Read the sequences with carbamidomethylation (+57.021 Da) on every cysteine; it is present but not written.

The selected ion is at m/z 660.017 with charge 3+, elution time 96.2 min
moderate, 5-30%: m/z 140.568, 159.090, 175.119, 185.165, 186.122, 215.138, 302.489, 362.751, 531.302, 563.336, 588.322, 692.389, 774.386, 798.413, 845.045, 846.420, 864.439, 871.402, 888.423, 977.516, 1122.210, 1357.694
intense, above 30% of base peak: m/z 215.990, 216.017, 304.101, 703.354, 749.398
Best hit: EAIGHWLGLLNAN(deam)GWIGR, very likely, 90%
Molecular formula: C91H136N26O24
Calculated monoisotopic mass: 1977.0221 Da
Share of listed intensity explained: 37%
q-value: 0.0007
Precursor neutral mass: 1977.029 Da
Stretches of unproven order: E1-G8, W15-G17
Explained peaks: y1 (175.12) | y4 (531.30) | y5 (588.32) | y6 (703.35) | y7 (774.39) | y8 (888.42) | b8 (864.44) | b9 (977.52) | y8-NH3 (871.40) | b8-H2O (846.42) | immonium W (159.09)

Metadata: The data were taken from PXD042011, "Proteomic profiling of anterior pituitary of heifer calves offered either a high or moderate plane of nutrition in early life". Sampled organism(s): Bos taurus. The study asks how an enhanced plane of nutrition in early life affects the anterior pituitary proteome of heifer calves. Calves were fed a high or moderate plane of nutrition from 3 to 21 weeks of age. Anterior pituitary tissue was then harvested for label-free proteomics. Conditions of this sample: material: anterior pituitary; treatment: high plane of nutrition; time: 21 weeks of age. The peptides result from digestion with trypsin. Mass spectrometer: Q Exactive HF. Fragmentation method: HCD.